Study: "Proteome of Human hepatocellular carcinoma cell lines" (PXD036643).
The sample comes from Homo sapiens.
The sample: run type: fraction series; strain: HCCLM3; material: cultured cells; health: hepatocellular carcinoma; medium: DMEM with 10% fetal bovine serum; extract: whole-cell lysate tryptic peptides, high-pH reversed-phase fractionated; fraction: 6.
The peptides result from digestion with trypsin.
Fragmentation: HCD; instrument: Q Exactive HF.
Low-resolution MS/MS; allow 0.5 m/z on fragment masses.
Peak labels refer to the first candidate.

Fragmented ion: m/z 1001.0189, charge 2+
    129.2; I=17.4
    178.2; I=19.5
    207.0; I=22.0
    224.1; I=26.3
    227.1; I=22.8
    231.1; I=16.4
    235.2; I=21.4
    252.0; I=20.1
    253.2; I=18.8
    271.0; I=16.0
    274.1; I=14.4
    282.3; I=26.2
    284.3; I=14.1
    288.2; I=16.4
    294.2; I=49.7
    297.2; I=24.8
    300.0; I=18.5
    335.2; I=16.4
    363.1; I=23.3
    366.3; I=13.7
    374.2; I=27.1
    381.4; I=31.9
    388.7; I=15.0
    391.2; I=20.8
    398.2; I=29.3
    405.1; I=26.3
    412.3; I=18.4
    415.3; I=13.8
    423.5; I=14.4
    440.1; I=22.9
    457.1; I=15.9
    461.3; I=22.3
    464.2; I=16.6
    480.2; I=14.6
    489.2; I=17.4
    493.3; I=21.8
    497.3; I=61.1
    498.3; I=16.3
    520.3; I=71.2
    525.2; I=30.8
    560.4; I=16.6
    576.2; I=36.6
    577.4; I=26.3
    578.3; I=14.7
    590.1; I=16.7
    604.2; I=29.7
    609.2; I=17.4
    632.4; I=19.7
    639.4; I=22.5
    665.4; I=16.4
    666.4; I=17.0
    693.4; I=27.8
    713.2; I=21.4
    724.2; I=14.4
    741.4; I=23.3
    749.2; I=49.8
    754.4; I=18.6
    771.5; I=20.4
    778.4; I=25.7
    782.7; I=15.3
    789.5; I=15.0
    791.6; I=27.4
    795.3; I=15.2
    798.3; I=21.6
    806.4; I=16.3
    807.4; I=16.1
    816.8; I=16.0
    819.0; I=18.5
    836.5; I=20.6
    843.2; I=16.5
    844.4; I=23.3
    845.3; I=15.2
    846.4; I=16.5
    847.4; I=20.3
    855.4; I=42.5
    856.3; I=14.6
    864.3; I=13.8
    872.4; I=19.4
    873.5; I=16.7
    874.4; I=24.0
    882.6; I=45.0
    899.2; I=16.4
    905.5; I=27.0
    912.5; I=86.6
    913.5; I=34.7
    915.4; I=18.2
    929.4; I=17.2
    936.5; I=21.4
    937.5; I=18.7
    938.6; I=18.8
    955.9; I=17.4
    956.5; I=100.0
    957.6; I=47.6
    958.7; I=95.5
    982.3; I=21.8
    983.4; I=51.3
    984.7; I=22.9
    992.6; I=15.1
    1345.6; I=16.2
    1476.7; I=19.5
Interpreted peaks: 274.1: b2+ | 294.2: y2+ | 497.3: a4+ | 520.3: y4+ | 525.2: b4+ | 604.2: b5-H2O+ | 665.4: a6+ | 693.4: b6+ | 778.4: a7+ | 789.5: b7-NH3+ | 806.4: b7+ | 882.6: y7+ | 905.5: b8+ | 983.4: y8+ | 1476.7: y13+
Candidate: LC(+57.02)NHPALVLTPQHPEFK (confidence 99%)
Formula: C91H141N25O24S
Monoisotopic mass: 2000.0302 Da
Precursor error: -3.5 ppm
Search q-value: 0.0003
Protein: TATA-binding protein-associated factor 172 (BTAF1, O14981)
Protein positions: 1578-1594
Species: Homo sapiens
Observed mass: 2000.023 Da
Stretches of unproven order: L1-C2, N3-H4, P5-A6, P11-H13, P14-E15, F16-K17